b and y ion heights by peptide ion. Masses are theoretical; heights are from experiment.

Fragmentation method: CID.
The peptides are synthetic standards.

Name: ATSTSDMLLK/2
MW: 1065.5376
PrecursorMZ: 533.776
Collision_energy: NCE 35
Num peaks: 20
173.092 15 b2
260.124 8 b3
260.197 8 y2
310.178 1 y5^2
361.172 5 b4
373.281 3 y3
404.218 1 y7^2
447.734 20 y8^2
448.204 20 b5
498.258 8 y9^2
504.321 5 y4
563.231 2 b6
619.348 18 y5
694.271 2 b7
706.380 27 y6
807.355 23 b8
807.428 23 y7
894.460 100 y8
920.439 9 b9
995.508 1 y9

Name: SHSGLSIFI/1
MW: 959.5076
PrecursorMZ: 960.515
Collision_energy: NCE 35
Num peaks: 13
279.170 1 y2
312.130 2 b3
369.152 2 b4
392.254 1 y3
479.286 1 y4
482.236 23 b5
569.268 17 b6
592.370 1 y5
649.392 2 y6
682.352 69 b7
736.424 7 y7
829.420 100 b8
873.483 1 y8

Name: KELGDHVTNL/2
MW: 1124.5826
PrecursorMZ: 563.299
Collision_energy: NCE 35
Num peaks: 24
246.145 26 y2
258.145 7 b2
272.142 1 b5^2
292.164 1 y5^2
340.672 7 b6^2
347.193 27 y3
349.677 1 y6^2
371.229 12 b3
378.188 1 y7^2
390.206 15 b7^2
428.250 5 b4
440.730 27 b8^2
446.261 10 y4
497.751 91 b9^2
543.277 25 b5
583.320 20 y5
680.336 37 b6
698.347 5 y6
755.368 19 y7
779.405 100 b7
868.452 29 y8
880.452 53 b8
994.495 2 b9
997.495 28 y9

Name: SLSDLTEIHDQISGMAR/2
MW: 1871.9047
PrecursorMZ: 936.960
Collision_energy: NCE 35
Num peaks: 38
288.155 1 b3
377.197 1 y3
403.182 2 b4
434.218 5 y4
507.743 6 y9^2
516.266 5 b5
521.250 17 y5
556.267 2 b10^2
564.285 4 y10^2
620.296 2 b11^2
634.334 13 y6
676.838 2 b12^2
679.330 8 y12^2
735.872 29 y13^2
746.357 12 b7
762.393 32 y7
793.386 16 y14^2
814.385 4 b15^2
836.902 23 y15^2
849.904 3 b16^2
859.441 12 b8
877.420 47 y8
893.444 10 y16^2
996.500 23 b9
1014.479 100 y9
1111.527 23 b10
1127.563 38 y10
1239.585 8 b11
1256.605 31 y11
1352.669 19 b12
1357.653 32 y12
1439.701 4 b13
1470.737 3 y13
1496.723 3 b14
1585.764 1 y14
1627.763 7 b15
1672.796 3 y15
1698.800 7 b16

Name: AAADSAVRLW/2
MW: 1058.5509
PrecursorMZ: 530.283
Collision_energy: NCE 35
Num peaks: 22
205.097 35 y1
214.119 8 b3
318.181 64 y2
329.146 19 b4
366.214 1 y6^2
371.696 5 b8^2
416.178 19 b5
423.727 1 y7^2
428.238 6 b9^2
459.246 33 y8^2
474.282 100 y3
487.215 40 b6
494.764 5 y9^2
573.351 86 y4
586.283 46 b7
644.388 39 y5
731.420 41 y6
742.384 84 b8
846.447 27 y7
855.468 68 b9
917.484 24 y8
988.521 1 y9

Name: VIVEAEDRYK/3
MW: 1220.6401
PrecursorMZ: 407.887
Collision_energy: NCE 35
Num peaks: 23
147.113 1 y1
155.592 1 y2^2
213.160 9 b2
233.642 1 y3^2
291.156 1 y4^2
310.176 1 y2
312.228 1 b3
355.677 1 y5^2
391.196 1 y6^2
441.271 1 b4
455.717 4 y7^2
466.277 1 y3
505.251 100 y8^2
512.308 1 b5
538.275 1 b9^2
561.793 6 y9^2
581.304 1 y4
641.350 1 b6
710.347 1 y5
756.377 1 b7
781.384 1 y6
910.427 1 y7
912.479 1 b8

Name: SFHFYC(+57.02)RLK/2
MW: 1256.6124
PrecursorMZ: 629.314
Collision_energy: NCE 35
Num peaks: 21
235.108 1 b2
260.121 2 b4^2
260.197 2 y2
341.653 1 b5^2
370.200 6 y5^2
372.167 22 b3
416.298 3 y3
443.734 4 y6^2
499.719 8 b7^2
512.263 100 y7^2
519.235 10 b4
556.261 20 b8^2
576.329 10 y4
585.797 8 y8^2
682.298 4 b5
739.392 40 y5
842.329 3 b6
886.460 59 y6
998.430 4 b7
1023.519 7 y7
1111.514 7 b8